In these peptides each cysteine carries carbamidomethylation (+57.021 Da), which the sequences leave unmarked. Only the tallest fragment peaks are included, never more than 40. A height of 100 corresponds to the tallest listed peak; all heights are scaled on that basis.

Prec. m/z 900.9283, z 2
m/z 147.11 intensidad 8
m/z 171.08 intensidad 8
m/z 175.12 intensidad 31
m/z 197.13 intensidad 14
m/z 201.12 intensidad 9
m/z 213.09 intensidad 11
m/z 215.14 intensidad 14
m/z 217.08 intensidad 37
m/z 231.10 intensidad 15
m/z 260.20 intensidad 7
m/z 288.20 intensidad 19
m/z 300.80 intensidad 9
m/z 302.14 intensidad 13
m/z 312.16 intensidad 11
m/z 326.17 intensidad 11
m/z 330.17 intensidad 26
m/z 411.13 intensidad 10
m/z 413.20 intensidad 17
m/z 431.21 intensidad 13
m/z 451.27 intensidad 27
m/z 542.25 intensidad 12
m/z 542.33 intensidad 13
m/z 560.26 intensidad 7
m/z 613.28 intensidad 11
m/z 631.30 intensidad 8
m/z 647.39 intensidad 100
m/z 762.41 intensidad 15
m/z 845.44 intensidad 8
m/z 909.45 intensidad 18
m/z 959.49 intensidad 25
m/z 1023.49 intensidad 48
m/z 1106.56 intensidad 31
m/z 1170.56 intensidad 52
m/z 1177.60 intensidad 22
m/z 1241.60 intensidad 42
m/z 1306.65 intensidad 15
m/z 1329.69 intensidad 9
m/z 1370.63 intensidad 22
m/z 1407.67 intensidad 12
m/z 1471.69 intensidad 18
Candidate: TDLTEAFNM[Oxidation]DPVYLR
Reliability: almost certain
Also possible: none in contention
Theoretical neutral mass: 1799.8400 Da
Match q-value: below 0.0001
Order not fixed by the main ion series: T1-D2, P11-V12
Fragment ions: y5 647.39 | y9 1170.56 | y8 1023.49 | y10 1241.60 | b2 217.08 | y9-CH4SO 1106.56 | y1 175.12 | y3 451.27 | b3 330.17 | y8-CH4SO 959.49 | y10-CH4SO 1177.60 | y11 1370.63 | y2 288.20 | y7 909.45 | y12 1471.69 | b4-H2O 413.20 | y6 762.41 | y11-CH4SO 1306.65 | TE internal 231.10 | LT internal 215.14 | PV internal 197.13 | TEA internal 302.14 | b4 431.21 | b5-H2O 542.25 | b6-H2O 613.28 | b3-H2O 312.16 | DP internal 213.09 | b6 631.30 | b5 560.26

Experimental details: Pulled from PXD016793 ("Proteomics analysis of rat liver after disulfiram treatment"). Sample source (organism): Rattus norvegicus. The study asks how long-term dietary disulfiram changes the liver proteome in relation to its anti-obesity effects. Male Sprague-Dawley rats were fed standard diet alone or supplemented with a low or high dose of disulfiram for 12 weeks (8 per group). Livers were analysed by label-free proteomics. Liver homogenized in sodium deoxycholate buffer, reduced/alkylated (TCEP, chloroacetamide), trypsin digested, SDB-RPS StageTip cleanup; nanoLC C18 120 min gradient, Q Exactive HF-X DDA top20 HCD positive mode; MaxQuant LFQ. The sample: strain: Sprague-Dawley; material: liver; treatment: none (standard diet alone); dose: 0 mg/kg body weight; medium: standard diet; time: 12 weeks. The sample was digested using trypsin. Fragmentation | HCD.